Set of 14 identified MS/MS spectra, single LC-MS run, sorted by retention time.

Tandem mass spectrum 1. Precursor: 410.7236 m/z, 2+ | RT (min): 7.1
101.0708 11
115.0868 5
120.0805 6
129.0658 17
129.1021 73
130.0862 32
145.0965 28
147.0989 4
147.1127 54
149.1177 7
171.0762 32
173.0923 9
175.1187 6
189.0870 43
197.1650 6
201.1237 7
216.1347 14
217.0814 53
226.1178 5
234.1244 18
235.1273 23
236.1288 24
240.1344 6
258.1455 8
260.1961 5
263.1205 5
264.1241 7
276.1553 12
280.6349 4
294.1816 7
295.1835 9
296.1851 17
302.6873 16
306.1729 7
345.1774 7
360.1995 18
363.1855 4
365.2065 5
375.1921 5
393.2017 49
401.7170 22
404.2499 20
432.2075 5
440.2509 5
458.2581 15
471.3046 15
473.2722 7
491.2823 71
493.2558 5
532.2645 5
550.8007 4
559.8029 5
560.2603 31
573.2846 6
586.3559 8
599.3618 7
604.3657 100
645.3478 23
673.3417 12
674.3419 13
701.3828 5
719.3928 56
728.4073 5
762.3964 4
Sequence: TDLSKEK (firm)
Mods: none
Molecular formula: C34H61N9O14
Error: -1.4 ppm
Source protein: Leucine--tRNA ligase (leuS, B2UM29)
Neutral mass: 819.433 Da
Interpreted peaks: 129.1021 [y1-H2O], 130.0862 [y1-NH3], 147.1127 [y1], 189.0870 [a2], 201.1237 [internal LS], 216.1347 [internal SK], 217.0814 [b2], 258.1455 [y2-H2O], 276.1553 [y2], 302.6873 [y5^2], 345.1774 [internal SKE], 360.1995 [y6^2], 401.7170 [prec-H2O^2], 404.2499 [y3], 458.2581 [internal LSKE], 473.2722 [y4-H2O], 491.2823 [y4], 586.3559 [y5-H2O], 604.3657 [y5], 674.3419 [b6], 701.3828 [y6-H2O], 719.3928 [y6]

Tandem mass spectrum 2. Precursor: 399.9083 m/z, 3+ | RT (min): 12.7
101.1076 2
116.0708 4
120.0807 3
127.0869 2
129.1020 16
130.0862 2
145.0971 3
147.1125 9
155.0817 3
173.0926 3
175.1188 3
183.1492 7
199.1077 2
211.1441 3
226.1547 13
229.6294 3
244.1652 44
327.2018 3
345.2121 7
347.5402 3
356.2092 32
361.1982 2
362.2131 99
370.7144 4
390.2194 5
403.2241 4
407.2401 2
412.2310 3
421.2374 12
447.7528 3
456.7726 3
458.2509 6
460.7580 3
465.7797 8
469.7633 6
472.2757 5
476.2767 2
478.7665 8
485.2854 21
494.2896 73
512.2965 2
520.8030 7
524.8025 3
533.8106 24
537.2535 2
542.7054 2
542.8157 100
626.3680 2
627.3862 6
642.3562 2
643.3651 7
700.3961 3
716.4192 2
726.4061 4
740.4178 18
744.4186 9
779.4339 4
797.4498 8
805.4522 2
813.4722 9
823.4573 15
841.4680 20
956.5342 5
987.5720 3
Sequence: LPGFRPGKTPK (firm)
Mods: none
Molecular formula: C56H92N16O13
Error: +0.1 ppm
Source protein: Trigger factor (tig, B2UQZ3)
Neutral mass: 1196.703 Da
Interpreted peaks: 101.1076 [imm K], 120.0807 [imm F], 127.0869 [internal PG-CO], 129.1020 [y1-H2O], 130.0862 [y1-NH3], 147.1125 [y1], 155.0817 [internal PG], 183.1492 [a2], 199.1077 [internal TP], 211.1441 [b2], 226.1547 [y2-H2O], 244.1652 [y2], 327.2018 [y3-H2O], 345.2121 [y3], 361.1982 [internal GFR], 362.2131 [y10^3], 456.7726 [y8-H2O^2], 458.2509 [internal PGFR], 465.7797 [y8^2], 485.2854 [y9-H2O^2], 494.2896 [y9^2], 533.8106 [y10-H2O^2], 542.8157 [y10^2], 627.3862 [y6], 987.5720 [y9]

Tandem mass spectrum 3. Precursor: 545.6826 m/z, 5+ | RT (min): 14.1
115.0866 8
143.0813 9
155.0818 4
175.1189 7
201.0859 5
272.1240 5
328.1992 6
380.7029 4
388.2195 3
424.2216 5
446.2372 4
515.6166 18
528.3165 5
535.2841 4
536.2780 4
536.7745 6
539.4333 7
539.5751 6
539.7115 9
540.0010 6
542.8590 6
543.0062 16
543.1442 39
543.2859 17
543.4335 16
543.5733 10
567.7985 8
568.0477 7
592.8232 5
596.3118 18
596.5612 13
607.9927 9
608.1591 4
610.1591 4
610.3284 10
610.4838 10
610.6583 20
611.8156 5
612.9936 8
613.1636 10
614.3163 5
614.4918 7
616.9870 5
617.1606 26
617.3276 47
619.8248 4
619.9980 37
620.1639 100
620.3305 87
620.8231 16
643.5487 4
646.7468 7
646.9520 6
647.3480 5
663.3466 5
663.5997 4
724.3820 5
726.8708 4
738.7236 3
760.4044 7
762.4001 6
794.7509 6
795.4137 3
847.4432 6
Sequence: AAEAPAADQPKQEKEITVSPEQMKK (good)
Mods: none
Molecular formula: C116H194N32O41S
Error: -1.2 ppm
Source protein: Peptidyl-prolyl cis-trans isomerase (Amuc_1282, B2URM2)
Neutral mass: 2723.377 Da
Interpreted peaks: 115.0866 [a2], 143.0813 [b2], 272.1240 [b3], 380.7029 [y6^2], 424.2216 [y7^2], 663.3466 [y5], 738.7236 [y19^3], 760.4044 [y6], 762.4001 [y20^3], 794.7509 [y21^3], 847.4432 [y7]

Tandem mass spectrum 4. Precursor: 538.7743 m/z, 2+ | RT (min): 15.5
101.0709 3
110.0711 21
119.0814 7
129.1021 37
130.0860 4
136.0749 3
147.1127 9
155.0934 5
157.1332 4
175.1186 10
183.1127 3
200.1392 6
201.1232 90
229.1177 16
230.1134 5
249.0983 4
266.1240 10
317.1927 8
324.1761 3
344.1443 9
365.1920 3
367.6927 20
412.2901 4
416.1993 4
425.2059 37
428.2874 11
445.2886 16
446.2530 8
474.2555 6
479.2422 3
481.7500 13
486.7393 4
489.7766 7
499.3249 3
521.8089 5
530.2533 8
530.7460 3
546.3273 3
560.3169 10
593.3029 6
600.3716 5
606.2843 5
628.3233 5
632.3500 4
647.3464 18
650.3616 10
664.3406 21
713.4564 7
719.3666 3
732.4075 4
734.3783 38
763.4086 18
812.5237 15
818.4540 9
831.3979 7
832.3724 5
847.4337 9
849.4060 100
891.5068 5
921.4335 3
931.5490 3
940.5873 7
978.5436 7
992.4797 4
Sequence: TQDWVATQK (good)
Mods: none
Molecular formula: C47H73N13O16
Error: +3.9 ppm
Source protein: Ribosomal L11 methyltransferase (Amuc_1619, B2ULZ5)
Neutral mass: 1075.534 Da
Interpreted peaks: 101.0709 [imm Q], 129.1021 [y1-H2O], 130.0860 [y1-NH3], 147.1127 [y1], 230.1134 [b2], 479.2422 [y8-H2O^2], 546.3273 [y5], 732.4075 [y6], 847.4337 [y7]
Another precursor seems to contribute: HQVLTAPAIK (2+, m/z 539.32): 266.1240 [b2], 365.1920 [b3], 428.2874 [y4], 499.3249 [y5], 600.3716 [y6], 650.3616 [b6], 713.4564 [y7], 812.5237 [y8], 818.4540 [b8], 940.5873 [y9]

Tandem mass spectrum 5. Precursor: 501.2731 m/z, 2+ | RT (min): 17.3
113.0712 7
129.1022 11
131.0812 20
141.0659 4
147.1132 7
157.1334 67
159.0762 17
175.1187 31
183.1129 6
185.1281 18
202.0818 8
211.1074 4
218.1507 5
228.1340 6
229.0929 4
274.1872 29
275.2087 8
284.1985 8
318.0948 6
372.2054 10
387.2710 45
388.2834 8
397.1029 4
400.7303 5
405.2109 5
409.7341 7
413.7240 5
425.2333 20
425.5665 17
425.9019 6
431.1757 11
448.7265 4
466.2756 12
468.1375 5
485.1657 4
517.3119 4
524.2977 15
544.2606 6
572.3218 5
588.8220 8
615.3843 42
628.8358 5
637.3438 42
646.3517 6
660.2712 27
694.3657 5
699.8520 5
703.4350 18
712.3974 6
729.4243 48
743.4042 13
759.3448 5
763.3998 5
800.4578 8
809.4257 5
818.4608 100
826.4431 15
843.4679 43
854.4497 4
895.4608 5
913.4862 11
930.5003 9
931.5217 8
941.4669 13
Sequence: ASNNDLLVR (firm)
Mods: none
Molecular formula: C41H72N14O15
Error: +1.5 ppm
Source protein: Thioesterase superfamily protein (Amuc_0568, B2UPC8)
Neutral mass: 1000.532 Da
Interpreted peaks: 131.0812 [a2], 141.0659 [b2-H2O], 159.0762 [b2], 175.1187 [y1], 274.1872 [y2], 387.2710 [y3], 413.7240 [y7-NH3^2], 485.1657 [b5-NH3], 615.3843 [y5], 712.3974 [y6-NH3], 729.4243 [y6], 826.4431 [y7-NH3], 843.4679 [y7], 930.5003 [y8]

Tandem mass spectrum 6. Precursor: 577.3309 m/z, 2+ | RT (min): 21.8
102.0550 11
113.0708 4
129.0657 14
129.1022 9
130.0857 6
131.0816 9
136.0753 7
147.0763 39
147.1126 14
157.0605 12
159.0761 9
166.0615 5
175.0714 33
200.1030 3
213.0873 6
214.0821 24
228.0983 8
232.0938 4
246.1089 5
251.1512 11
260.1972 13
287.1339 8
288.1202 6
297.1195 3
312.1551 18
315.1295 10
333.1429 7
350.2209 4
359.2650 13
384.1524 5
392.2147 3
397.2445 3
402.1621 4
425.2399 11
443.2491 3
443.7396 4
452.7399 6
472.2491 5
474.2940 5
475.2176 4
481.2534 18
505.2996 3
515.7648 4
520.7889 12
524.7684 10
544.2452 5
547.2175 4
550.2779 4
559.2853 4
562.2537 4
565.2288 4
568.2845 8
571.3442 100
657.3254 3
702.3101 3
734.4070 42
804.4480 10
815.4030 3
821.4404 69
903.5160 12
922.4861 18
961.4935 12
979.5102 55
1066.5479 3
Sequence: IHVGLEIGTSK (good)
Mods: none
Molecular formula: C51H88N14O16
Error: -2.6 ppm
Source protein: Cell division protein FtsA (ftsA, B2ULV3)
Neutral mass: 1152.647 Da
Interpreted peaks: 102.0550 [imm E], 129.1022 [y1-H2O], 130.0857 [y1-NH3], 147.1126 [y1], 251.1512 [b2], 350.2209 [b3], 392.2147 [y4], 505.2996 [y5], 520.7889 [y10^2], 804.4480 [y8], 903.5160 [y9]
Another precursor seems to contribute: SSGTSYPDVLK (2+, m/z 577.29): 175.0714 [b2], 232.0938 [b3], 260.1972 [y2], 333.1429 [b4], 359.2650 [y3], 474.2940 [y4], 571.3442 [y5], 734.4070 [y6], 821.4404 [y7], 922.4861 [y8], 979.5102 [y9], 1066.5479 [y10]

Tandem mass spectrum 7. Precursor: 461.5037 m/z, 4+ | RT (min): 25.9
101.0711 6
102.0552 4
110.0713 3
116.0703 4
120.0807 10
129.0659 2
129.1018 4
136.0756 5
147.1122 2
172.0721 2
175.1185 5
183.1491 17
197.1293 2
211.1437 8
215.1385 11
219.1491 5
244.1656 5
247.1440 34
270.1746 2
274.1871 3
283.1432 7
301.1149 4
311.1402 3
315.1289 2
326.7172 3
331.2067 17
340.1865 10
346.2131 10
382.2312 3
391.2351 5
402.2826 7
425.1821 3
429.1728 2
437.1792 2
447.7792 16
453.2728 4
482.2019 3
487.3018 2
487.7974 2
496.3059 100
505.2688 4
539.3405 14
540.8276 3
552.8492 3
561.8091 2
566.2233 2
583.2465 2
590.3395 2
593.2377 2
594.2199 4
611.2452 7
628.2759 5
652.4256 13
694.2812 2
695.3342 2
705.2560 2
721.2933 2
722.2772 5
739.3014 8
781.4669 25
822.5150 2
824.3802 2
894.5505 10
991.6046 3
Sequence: FYNGEQIPLELHKVR (firm)
Mods: none
Molecular formula: C85H131N23O23
Error: +3.7 ppm
Source protein: Tryptophanase (Amuc_1995, B2UP35)
Neutral mass: 1841.986 Da
Interpreted peaks: 101.0711 [imm Q], 102.0552 [imm E], 110.0713 [imm H], 120.0807 [imm F], 136.0756 [imm Y], 172.0721 [internal NG], 175.1185 [y1], 183.1491 [internal IP-CO], 211.1437 [internal IP], 270.1746 [y4^2], 274.1871 [y2], 283.1432 [a2], 301.1149 [internal NGE], 311.1402 [b2], 315.1289 [internal GEQ], 326.7172 [y5^2], 331.2067 [y8^3], 340.1865 [internal PLE], 382.2312 [y6-H2O^2], 391.2351 [y6^2], 402.2826 [y3], 425.1821 [b3], 429.1728 [internal NGEQ], 447.7792 [y7^2], 453.2728 [internal IPLE], 482.2019 [b4], 487.3018 [y8-H2O^2], 487.7974 [y8-NH3^2], 496.3059 [y8^2], 539.3405 [y4], 552.8492 [y9^2], 583.2465 [a5], 593.2377 [b5-H2O], 594.2199 [b5-NH3], 611.2452 [b5], 652.4256 [y5], 721.2933 [b6-H2O], 722.2772 [b6-NH3], 739.3014 [b6], 781.4669 [y6], 894.5505 [y7], 991.6046 [y8]

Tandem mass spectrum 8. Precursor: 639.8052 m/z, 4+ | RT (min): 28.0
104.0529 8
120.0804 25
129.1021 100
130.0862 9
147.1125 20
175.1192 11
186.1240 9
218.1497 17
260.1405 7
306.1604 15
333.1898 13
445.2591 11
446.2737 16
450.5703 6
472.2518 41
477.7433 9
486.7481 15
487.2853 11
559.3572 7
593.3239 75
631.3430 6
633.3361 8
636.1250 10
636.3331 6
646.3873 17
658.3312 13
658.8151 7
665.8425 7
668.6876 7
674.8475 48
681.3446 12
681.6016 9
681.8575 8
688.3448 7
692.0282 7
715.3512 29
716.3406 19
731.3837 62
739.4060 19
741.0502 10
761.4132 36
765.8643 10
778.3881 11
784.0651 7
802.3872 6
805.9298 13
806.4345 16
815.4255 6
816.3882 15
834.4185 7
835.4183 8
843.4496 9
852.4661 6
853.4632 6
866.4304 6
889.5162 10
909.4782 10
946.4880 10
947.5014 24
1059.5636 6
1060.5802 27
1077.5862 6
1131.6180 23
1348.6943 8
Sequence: LKEEMFFTVDEKTHDADLMEK (good)
Mods: none
Molecular formula: C112H174N26O38S2
Error: -0.3 ppm
Source protein: Protein translocase subunit SecA (secA, B2UPV6)
Neutral mass: 2555.192 Da
Interpreted peaks: 104.0529 [imm M], 120.0804 [imm F], 129.1021 [y1-H2O], 130.0862 [y1-NH3], 147.1125 [y1], 658.8151 [y11^2], 688.3448 [y6-H2O], 765.8643 [y13^2], 778.3881 [b6], 816.3882 [y14^2]

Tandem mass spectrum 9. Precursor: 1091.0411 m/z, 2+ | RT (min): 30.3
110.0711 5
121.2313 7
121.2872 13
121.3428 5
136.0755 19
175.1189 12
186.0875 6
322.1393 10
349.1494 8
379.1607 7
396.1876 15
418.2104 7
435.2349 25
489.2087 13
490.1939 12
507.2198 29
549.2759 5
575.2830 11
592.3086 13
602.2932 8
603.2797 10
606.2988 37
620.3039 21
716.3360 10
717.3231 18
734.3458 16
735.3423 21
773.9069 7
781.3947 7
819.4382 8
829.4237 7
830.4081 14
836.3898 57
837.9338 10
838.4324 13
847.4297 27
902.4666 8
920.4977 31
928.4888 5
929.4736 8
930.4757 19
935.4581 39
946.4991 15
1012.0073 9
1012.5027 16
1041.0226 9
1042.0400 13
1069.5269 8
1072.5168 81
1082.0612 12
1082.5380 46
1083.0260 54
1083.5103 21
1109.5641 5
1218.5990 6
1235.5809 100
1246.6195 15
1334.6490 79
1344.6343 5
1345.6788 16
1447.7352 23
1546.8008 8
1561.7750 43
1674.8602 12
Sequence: TGYGQINIVYHVTEGNPYR (firm)
Mods: none
Molecular formula: C98H145N27O30
Error: +1.2 ppm
Source protein: Outer membrane protein assembly factor BamA (Amuc_1053, B2UQZ4)
Neutral mass: 2180.068 Da
Interpreted peaks: 110.0711 [imm H], 136.0755 [imm Y], 175.1189 [y1], 186.0875 [internal GQ], 322.1393 [b3], 349.1494 [internal YGQ], 379.1607 [b4], 418.2104 [y3-NH3], 435.2349 [y3], 489.2087 [b5-H2O], 490.1939 [b5-NH3], 507.2198 [b5], 549.2759 [y4], 592.3086 [a6], 602.2932 [b6-H2O], 603.2797 [b6-NH3], 606.2988 [y5], 620.3039 [b6], 716.3360 [b7-H2O], 717.3231 [b7-NH3], 734.3458 [b7], 735.3423 [y6], 781.3947 [y13^2], 819.4382 [a8], 829.4237 [b8-H2O], 830.4081 [b8-NH3], 836.3898 [y7], 837.9338 [y14^2], 838.4324 [y14^2+i], 847.4297 [b8], 928.4888 [b9-H2O], 929.4736 [b9-NH3], 930.4757 [y16^2], 935.4581 [y8], 946.4991 [b9], 1012.0073 [y17^2], 1012.5027 [y17^2+i], 1072.5168 [y9], 1109.5641 [b10], 1235.5809 [y10], 1246.6195 [b11], 1334.6490 [y11], 1345.6788 [b12], 1447.7352 [y12], 1561.7750 [y13], 1674.8602 [y14]

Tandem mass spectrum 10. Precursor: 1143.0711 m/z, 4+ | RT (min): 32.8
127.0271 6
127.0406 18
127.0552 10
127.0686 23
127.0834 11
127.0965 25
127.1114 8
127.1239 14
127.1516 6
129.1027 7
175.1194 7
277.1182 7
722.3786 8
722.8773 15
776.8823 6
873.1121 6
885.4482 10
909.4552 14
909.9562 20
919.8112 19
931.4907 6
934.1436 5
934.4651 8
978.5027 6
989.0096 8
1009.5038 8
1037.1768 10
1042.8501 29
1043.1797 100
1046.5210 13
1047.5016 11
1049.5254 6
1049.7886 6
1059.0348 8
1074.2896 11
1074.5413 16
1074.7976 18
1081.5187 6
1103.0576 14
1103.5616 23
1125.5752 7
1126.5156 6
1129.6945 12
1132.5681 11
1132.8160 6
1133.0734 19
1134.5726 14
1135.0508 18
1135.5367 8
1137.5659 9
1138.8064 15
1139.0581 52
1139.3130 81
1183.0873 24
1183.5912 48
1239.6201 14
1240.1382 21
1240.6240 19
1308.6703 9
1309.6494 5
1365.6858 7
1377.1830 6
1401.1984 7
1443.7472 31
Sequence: FEVPSRLEKIEDPNDANHLTFVAEPFENGYGHTLGNSLRR (good)
Mods: none
Molecular formula: C202H306N58O64
Error: +1.8 ppm
Source protein: DNA-directed RNA polymerase subunit alpha (rpoA, B2UL53)
Neutral mass: 4568.255 Da
Interpreted peaks: 175.1194 [y1], 277.1182 [b2], 722.3786 [b12^2], 722.8773 [y13^2], 885.4482 [b15^2], 909.4552 [y16^2], 909.9562 [y16^2+i], 934.1436 [y25^3], 1009.5038 [y18^2], 1042.8501 [y28^3], 1043.1797 [y28^3+i], 1046.5210 [b18^2], 1059.0348 [y19^2], 1103.0576 [b19^2], 1103.5616 [b19^2+i], 1132.5681 [y20^2], 1133.0734 [y20^2+i], 1138.8064 [prec-NH3^4], 1139.0581 [prec-NH3^4+i], 1139.3130 [prec-NH3^4+2i], 1183.0873 [y21^2], 1183.5912 [y21^2+i], 1239.6201 [y22^2], 1443.7472 [b12]

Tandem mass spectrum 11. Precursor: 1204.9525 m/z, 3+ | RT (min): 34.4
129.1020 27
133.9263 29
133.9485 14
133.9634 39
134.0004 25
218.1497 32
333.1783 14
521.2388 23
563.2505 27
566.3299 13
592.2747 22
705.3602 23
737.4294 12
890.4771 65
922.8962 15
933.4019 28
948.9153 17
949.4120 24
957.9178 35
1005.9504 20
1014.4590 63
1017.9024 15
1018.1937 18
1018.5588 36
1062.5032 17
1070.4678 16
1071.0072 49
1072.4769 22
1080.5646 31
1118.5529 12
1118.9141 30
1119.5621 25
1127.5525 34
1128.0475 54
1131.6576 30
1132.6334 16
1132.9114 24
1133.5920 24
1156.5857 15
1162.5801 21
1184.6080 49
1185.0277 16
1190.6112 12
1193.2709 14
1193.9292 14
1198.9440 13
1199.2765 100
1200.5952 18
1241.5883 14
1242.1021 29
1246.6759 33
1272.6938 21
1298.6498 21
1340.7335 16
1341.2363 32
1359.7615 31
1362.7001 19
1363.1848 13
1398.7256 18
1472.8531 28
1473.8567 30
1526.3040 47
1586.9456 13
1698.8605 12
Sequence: MKDTSPSADHSTANQGNTALILIDLKGKLAGMDAK (good)
Mods: none
Molecular formula: C152H258N44O53S2
Error: +1.9 ppm
Source protein: Rad50/SbcC-type AAA domain-containing protein (Amuc_0328, B2UMW2)
Neutral mass: 3611.836 Da
Interpreted peaks: 129.1020 [y1-H2O], 218.1497 [y2], 333.1783 [y3], 521.2388 [y5], 563.2505 [b5], 566.3299 [y11^2], 592.2747 [y6], 705.3602 [y7], 890.4771 [y9], 933.4019 [b9], 948.9153 [b19-H2O^2], 949.4120 [b19-NH3^2], 957.9178 [b19^2], 1005.9504 [b20-NH3^2], 1014.4590 [b20^2], 1018.5588 [y10], 1062.5032 [b21-NH3^2], 1070.4678 [b10], 1071.0072 [b21^2], 1118.5529 [b22-H2O^2], 1127.5525 [b22^2], 1128.0475 [b22^2+i], 1131.6576 [y11], 1198.9440 [prec-H2O^3], 1199.2765 [prec-NH3^3], 1241.5883 [b24^2], 1246.6759 [y12], 1340.7335 [y26^2], 1341.2363 [y26^2+i], 1359.7615 [y13], 1472.8531 [y14], 1473.8567 [y14+i]

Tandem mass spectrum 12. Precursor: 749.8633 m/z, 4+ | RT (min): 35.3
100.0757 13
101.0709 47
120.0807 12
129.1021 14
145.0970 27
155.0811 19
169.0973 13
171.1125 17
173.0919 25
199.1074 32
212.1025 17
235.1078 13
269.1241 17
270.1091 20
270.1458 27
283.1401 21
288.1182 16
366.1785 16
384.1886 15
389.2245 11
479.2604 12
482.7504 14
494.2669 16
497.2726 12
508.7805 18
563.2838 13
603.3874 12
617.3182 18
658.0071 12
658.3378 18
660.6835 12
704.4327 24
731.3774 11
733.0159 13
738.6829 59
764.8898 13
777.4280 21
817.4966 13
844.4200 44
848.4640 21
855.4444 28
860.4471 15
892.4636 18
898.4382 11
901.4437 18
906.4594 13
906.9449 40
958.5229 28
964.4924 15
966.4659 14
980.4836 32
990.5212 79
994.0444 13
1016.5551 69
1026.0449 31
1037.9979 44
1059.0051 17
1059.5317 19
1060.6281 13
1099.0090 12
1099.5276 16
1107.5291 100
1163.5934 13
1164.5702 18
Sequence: ASQPNATLPGEENPEFHVWDADRIFR (good)
Mods: none
Molecular formula: C133H194N38O42
Error: +0.9 ppm
Source protein: L-fuculokinase (fucK, B2UN37)
Neutral mass: 2995.424 Da
Interpreted peaks: 101.0709 [imm Q], 120.0807 [imm F], 269.1241 [b3-H2O], 270.1091 [b3-NH3], 283.1401 [internal PNA], 366.1785 [b4-H2O], 384.1886 [b4], 389.2245 [y6^2], 497.2726 [internal PNATL], 563.2838 [y13^3], 731.3774 [y11^2], 738.6829 [y18^3], 777.4280 [y6], 844.4200 [y13^2], 892.4636 [y7], 901.4437 [y14^2], 1059.0051 [y17^2], 1099.0090 [y18-NH3^2], 1107.5291 [y18^2]
Another precursor seems to contribute: TPAPVAALHEVM(ox)PAAFNELVR (3+, m/z 750.40): 199.1074 [b2], 270.1458 [b3], 848.4640 [y7], 1016.5551 [y9], 1163.5934 [y10]

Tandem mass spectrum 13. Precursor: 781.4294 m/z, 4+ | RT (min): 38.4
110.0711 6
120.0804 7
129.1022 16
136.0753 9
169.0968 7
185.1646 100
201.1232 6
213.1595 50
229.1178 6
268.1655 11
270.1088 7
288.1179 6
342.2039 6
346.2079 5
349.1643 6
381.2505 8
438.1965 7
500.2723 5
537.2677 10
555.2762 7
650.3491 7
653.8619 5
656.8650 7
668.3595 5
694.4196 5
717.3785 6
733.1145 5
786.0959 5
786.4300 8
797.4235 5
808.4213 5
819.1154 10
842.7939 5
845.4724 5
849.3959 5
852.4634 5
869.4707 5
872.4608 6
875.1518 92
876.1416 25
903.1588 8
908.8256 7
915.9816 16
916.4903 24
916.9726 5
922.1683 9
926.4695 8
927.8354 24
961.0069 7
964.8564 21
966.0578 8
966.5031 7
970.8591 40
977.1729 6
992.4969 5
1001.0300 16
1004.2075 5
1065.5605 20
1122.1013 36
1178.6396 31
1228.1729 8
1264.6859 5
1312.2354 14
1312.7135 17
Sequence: LVEGTPAVILEAVSKDEANAAKAKLEEAGAK (firm)
Mods: none
Molecular formula: C136H232N36O47
Error: +0.5 ppm
Source protein: Large ribosomal subunit protein bL12 (rplL, B2UQY3)
Neutral mass: 3121.688 Da
Interpreted peaks: 129.1022 [y1-H2O], 169.0968 [internal PA], 185.1646 [a2], 201.1232 [y2-NH3], 213.1595 [b2], 229.1178 [internal VE], 268.1655 [internal PAV], 270.1088 [internal EGT-H2O], 288.1179 [internal EGT], 342.2039 [b3], 346.2079 [y4], 381.2505 [internal PAVI], 500.2723 [b5], 650.3491 [b7-H2O], 668.3595 [b7], 717.3785 [y7], 786.0959 [y23^3], 786.4300 [y23^3+i], 808.4213 [y16^2], 819.1154 [y24^3], 842.7939 [y25^3], 845.4724 [y8], 872.4608 [y17^2], 875.1518 [y26^3], 908.8256 [y27^3], 915.9816 [y18^2], 916.4903 [y18^2+i], 927.8354 [y28^3], 970.8591 [y29^3], 1001.0300 [y20^2], 1065.5605 [y21^2], 1122.1013 [y22^2], 1178.6396 [y23^2], 1228.1729 [y24^2], 1312.2354 [y26^2]

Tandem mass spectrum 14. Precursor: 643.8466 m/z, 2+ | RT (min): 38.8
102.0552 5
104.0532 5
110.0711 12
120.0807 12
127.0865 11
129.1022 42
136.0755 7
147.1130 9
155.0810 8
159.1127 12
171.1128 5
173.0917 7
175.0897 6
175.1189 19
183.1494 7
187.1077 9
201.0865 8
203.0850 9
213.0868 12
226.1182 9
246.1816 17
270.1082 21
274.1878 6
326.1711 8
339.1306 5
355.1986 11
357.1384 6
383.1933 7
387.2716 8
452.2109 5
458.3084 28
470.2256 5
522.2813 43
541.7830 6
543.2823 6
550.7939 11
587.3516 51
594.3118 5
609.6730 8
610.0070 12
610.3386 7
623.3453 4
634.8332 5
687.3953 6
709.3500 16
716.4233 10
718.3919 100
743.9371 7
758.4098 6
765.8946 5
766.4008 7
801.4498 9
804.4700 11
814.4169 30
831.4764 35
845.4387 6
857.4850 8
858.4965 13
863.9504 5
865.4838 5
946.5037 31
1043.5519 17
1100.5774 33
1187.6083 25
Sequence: VSGPDLMEALVR (good)
Mods: none
Molecular formula: C55H95N15O18S
Error: +6.7 ppm
Source protein: Glycosyl transferase, WecB/TagA/CpsF family (Amuc_0879, B2UQH7)
Neutral mass: 1285.679 Da
Interpreted peaks: 102.0552 [imm E], 104.0532 [imm M], 127.0865 [internal GP-CO], 155.0810 [internal GP], 159.1127 [a2], 173.0917 [internal EA-CO], 175.1189 [y1], 187.1077 [b2], 201.0865 [internal EA], 213.0868 [internal PD], 226.1182 [b3-H2O], 270.1082 [internal GPD], 274.1878 [y2], 326.1711 [internal PDL], 357.1384 [internal SGPD], 383.1933 [internal GPDL], 387.2716 [y3], 458.3084 [y4], 522.2813 [y9^2], 541.7830 [y10-H2O^2], 550.7939 [y10^2], 587.3516 [y5], 594.3118 [y11^2], 634.8332 [prec-H2O^2], 718.3919 [y6], 831.4764 [y7], 946.5037 [y8], 1043.5519 [y9], 1100.5774 [y10], 1187.6083 [y11]

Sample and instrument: Sample: Akkermansia muciniphila ATCC BAA-835. Cell pellets lysed by sonication in Tris buffer, proteins reduced, alkylated and trypsin digested; peptides analysed by nanoLC-MS/MS on an nLC1000 with an Orbitrap Exploris 480. Digested with trypsin. For these measurements the instrument was Orbitrap Exploris 480 and fragmentation was done by HCD.